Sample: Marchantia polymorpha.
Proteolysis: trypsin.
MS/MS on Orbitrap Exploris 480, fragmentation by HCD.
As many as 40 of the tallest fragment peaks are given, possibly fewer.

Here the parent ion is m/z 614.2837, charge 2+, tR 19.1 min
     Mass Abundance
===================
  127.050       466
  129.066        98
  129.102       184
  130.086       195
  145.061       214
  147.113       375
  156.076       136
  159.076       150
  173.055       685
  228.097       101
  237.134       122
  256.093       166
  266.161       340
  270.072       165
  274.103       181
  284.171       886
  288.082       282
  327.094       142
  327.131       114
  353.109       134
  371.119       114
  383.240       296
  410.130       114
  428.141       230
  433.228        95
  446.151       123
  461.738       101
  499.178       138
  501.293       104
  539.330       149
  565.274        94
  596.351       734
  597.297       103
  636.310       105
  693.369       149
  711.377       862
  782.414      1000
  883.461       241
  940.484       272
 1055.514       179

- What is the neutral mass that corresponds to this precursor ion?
  It comes to 1226.553 Da, via (m/z − 1.00728) × 2.

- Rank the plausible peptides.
  GDDGTADGGVVHK
Match confidence: 99%

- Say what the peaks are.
  129.102 [y1-H2O+]; 130.086 [y1-NH3+]; 145.061 [a2+]; 147.113 [y1+]; 159.076 [int(GT)]; 173.055 [b2+]; 237.134 [int(VH)]; 256.093 [int(DGT-H2O)]; 266.161 [y2-H2O+]; 270.072 [b3-H2O+]; 274.103 [int(DGT)]; 284.171 [y2+]; 288.082 [b3+]; 327.094 [b4-H2O+]; 383.240 [y3+]; 428.141 [b5-H2O+]; 433.228 [y9-H2O++]; 446.151 [b5+]; 461.738 [y10-H2O++]; 499.178 [b6-H2O+]; 539.330 [y5+]; 596.351 [y6+]; 693.369 [y7-H2O+]; 711.377 [y7+]; 782.414 [y8+]; 883.461 [y9+]; 940.484 [y10+]; 1055.514 [y11+]

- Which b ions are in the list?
  b2, b3 and b5.

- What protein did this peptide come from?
  Spermatogenesis-associated protein 20-like TRX domain-containing protein (AXG93_369s1010, A0A176VST0), residues 139 to 151 (shared; other genes: 1).